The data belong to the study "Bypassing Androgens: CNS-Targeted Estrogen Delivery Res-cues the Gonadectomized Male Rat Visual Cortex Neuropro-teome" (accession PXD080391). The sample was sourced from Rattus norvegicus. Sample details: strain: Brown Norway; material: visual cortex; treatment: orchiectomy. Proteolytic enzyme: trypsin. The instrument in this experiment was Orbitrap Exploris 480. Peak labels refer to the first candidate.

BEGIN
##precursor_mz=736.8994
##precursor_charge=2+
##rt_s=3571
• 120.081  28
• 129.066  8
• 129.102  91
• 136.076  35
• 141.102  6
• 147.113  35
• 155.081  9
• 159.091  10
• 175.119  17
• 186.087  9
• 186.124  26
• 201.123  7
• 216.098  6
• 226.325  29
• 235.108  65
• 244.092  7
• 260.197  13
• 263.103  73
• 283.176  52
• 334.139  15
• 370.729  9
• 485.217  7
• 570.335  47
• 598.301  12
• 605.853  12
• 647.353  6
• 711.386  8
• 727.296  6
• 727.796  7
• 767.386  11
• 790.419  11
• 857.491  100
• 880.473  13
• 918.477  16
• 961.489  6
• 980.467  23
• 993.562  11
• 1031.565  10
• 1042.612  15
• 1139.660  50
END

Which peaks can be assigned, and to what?
147.113 y1+, 260.197 y2+, 647.353 y5+, 857.491 y7+, 1042.612 y9+, 1139.660 y10+, 570.335 y10++, 605.853 y11++, 263.103 b2+, 334.139 b3+, 129.102 y1-H2O+, 598.301 b6-H2O+, 235.108 a2+, 155.081 int PG, 186.124 int GK, 283.176 int PGK, 485.217 int PLNC(cam), 711.386 int PLNC(cam)II, 120.081 imm F

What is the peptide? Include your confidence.
1) DFAPGKPLNC(cam)IIK, probability 99%

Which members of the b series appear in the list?
b2 and b3.

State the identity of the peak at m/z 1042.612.
The peak at m/z 1042.612 is the ion y9+, which here means the last 9 residues (GKPLNCIIK), charge 1+.

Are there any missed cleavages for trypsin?
None were missed.